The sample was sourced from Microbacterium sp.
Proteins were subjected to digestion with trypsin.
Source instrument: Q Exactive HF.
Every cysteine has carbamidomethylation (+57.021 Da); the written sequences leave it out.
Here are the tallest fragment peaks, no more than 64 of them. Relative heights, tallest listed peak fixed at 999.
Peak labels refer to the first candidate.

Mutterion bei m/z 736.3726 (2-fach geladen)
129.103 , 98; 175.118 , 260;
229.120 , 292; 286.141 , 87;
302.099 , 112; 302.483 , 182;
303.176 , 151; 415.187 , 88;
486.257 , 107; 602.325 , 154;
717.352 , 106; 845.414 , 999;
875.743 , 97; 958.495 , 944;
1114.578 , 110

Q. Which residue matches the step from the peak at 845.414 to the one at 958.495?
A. The difference is 113.081, which corresponds to leucine or isoleucine (L/I), residue mass 113.084.

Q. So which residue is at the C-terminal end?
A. Arginine, i.e. R.

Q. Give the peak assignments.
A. 175.118 y1 +R, 303.176 y2 +Q, 602.325 y5 +VAE, 717.352 y6 +D, 845.414 y8 +GA, 958.495 y9 +L, 1114.578 y11 +GV, 229.120 b2 +LD, 415.187 b4 +EG, 286.141 int EGV, 302.099 int DEG

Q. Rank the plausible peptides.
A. LDEGVLGADVAEQR
Posterior probability: 0.99